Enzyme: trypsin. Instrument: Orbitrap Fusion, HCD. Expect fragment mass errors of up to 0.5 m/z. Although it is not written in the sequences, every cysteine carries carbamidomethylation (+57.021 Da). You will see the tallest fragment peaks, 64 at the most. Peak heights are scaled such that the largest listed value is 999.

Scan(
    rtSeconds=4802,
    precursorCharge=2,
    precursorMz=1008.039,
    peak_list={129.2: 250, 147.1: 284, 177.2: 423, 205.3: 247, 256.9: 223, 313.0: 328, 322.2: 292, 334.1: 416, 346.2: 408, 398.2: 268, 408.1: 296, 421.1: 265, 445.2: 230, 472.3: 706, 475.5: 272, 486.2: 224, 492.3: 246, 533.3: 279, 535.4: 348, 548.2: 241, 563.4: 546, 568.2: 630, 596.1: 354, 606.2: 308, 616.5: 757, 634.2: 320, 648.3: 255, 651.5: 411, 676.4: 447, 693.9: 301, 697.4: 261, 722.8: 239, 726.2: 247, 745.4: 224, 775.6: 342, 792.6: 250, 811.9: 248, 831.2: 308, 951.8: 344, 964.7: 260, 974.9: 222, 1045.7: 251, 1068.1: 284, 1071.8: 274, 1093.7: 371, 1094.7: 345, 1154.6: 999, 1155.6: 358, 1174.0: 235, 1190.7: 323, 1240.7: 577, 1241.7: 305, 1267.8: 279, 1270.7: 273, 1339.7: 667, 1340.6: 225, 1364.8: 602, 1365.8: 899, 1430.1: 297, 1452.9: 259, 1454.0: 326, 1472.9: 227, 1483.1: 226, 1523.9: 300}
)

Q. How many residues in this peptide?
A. 20 amino acid residues.

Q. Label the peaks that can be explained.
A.
533.3 → y5
648.3 → y6
745.4 → y7
1093.7 → y11
1240.7 → y12
1339.7 → y13
1452.9 → y14
1523.9 → y15
831.2 → y16++
951.8 → y19++
492.3 → b5
563.4 → b6
676.4 → b7
775.6 → b8
1270.7 → b13
535.4 → a6
1241.7 → y12 13C
1340.6 → y13 13C

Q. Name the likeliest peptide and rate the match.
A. {"LGAIHAIVFGGFSPDSLASR": "99%"}

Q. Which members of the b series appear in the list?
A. b5, b6, b7, b8 and b13.